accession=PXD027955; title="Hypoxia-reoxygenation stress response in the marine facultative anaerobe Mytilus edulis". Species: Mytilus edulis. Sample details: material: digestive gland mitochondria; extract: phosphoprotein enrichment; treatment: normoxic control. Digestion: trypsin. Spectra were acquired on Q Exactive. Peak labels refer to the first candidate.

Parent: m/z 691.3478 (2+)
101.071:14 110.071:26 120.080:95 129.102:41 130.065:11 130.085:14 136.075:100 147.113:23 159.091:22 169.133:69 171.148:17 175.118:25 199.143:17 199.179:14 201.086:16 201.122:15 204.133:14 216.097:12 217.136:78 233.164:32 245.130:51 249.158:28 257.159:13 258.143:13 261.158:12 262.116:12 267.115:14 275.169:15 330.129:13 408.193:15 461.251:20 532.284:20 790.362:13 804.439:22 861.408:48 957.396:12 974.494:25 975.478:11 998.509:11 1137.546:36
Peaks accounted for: 147.113 y1 | 275.169 y2 | 461.251 y3 | 532.284 y4 | 790.362 y6 | 861.408 y7 | 974.494 y8 | 1137.546 y9 | 245.130 b2 | 408.193 b3 | 129.102 y1-H2O | 130.085 y1-NH3 | 257.159 y2-H2O | 258.143 y2-NH3 | 217.136 a2 | 201.086 internal AE | 330.129 internal AEE | 101.071 Q immonium | 136.075 Y immonium | 159.091 W immonium
Assignment: IMYLAEEAWQK - 99%
PTMs: none
Formula: C64H96N14O18S
Calculated mass: 1380.6748 Da
Mass error: +4.5 ppm
Cleavages seen: 8 of 10
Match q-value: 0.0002
Observed mass: 1380.681 Da
Order not fixed by the main ion series: I1-M2